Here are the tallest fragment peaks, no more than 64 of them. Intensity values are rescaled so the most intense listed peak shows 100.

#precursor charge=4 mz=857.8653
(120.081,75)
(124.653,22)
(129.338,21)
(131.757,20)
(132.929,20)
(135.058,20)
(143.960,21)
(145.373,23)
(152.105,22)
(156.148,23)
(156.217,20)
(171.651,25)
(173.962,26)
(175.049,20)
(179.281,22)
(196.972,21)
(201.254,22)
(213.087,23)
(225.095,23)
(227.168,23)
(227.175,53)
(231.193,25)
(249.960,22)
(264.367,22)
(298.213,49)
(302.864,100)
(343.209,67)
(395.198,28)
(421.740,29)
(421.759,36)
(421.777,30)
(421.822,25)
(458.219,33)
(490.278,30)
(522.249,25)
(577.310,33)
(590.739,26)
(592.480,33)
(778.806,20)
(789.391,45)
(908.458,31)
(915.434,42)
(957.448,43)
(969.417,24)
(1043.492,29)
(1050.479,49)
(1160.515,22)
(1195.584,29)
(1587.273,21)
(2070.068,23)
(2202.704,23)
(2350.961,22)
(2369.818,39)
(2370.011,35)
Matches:
* ILAPGEEENLEFEEDEEEGGAGAGS(ph)PDSFPAR | probable
Mods: phosphorylation on S25; Elemental formula: C142H211N36O61P; Theoretical neutral mass: 3427.4253 Da; Mass error: +2.0 ppm; Share of listed intensity explained: 33%; Bonds covered: 7 of 31; Protein: Axin interactor, dorsalization-associated protein (AIDA, Q96BJ3)
Fragment matches: 120.081 [F immonium]; 343.209 [y3]; 227.175 [b2]; 298.213 [b3]; 789.391 [y7]; 915.434 [y9-98]; 458.219 [y9-98^2]; 577.310 [y5]; 490.278 [y4]; 1043.492 [y11-98]; 1195.584 [b11]; 395.198 [y7^2]; 522.249 [y11-98^2]

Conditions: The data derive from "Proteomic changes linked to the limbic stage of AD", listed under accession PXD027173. The biological material was derived from Homo sapiens. Sample details: material: brain tissue, entorhinal cortex; clinical group: Alzheimer's disease (Braak stage III-IV); extract: Fe(III)-IMAC phosphopeptide enrichment. The peptides result from digestion with trypsin. For these measurements the instrument was Q Exactive HF and fragmentation was done by HCD.